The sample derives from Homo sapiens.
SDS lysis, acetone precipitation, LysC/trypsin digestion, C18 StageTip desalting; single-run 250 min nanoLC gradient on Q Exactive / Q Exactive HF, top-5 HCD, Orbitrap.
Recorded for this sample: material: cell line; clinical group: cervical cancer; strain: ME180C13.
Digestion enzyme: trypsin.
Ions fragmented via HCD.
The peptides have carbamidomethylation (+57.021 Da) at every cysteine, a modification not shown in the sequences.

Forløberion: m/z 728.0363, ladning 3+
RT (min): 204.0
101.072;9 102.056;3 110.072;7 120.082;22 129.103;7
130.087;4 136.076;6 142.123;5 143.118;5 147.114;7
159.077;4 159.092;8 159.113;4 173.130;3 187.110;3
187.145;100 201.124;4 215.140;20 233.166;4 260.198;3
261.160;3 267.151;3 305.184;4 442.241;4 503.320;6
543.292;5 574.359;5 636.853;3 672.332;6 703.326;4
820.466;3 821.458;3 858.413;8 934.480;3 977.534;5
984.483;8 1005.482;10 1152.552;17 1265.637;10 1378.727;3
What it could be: {"TITGSETNLLFFWETHGTK": "99%"}
Precursor mass error: +5.9 ppm; Protein: Interleukin-1 alpha (IL1A, P01583); Position in protein: 213-231; Organism: Homo sapiens; Precursor neutral mass: 2181.087 Da; Stretches of unproven order: T1-I2, T3-N8, G17-T18
Fragment ions: {"102.056": "imm(E)", "110.072": "imm(H)", "120.082": "imm(F)", "129.103": "y1-H2O", "130.087": "y1-NH3", "147.114": "y1", "159.077": "internal TG", "159.092": "imm(W)", "187.145": "a2", "215.140": "b2", "233.166": "internal LF-CO", "261.160": "internal LF", "305.184": "y3", "442.241": "y4", "543.292": "y5", "672.332": "y6", "858.413": "y7", "984.483": "y17++", "1005.482": "y8", "1152.552": "y9", "1265.637": "y10", "1378.727": "y11"}